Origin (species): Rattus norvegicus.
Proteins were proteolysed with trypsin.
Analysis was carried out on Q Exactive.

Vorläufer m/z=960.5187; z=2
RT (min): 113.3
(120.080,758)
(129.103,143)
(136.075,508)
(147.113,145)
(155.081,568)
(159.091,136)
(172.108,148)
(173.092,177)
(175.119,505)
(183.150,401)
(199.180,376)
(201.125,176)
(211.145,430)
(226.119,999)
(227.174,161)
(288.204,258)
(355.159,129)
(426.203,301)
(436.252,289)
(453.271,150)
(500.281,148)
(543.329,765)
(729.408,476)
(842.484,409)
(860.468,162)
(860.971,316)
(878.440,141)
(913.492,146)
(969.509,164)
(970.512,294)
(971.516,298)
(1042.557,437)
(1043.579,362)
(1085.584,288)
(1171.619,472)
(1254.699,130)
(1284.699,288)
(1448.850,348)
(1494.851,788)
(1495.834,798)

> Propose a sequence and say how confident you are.
  AEPGAPLLEAELWPSLAR (confidence 90%)

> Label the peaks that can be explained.
* 226.119 = PGA internal
* 1494.851 = y13
* 543.329 = y5
* 175.119 = y1
* 729.408 = y6
* 1171.619 = y10
* 1042.557 = y9
* 842.484 = y7
* 860.971 = y16++ isotope
* 426.203 = b5
* 971.516 = y8
* 436.252 = PGAPL internal
* 1284.699 = y11
* 173.092 = a2
* 860.468 = y16++
* 453.271 = PLLE internal
* 159.091 = imm(W)
* 355.159 = b4

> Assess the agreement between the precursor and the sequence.
The m/z should be 960.5149 in theory, so the error is +3.9 ppm.

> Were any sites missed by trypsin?
Zero missed sites.

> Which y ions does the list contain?
y1, y5, y6, y7, y8, y9, y10, y11, y13 and y16.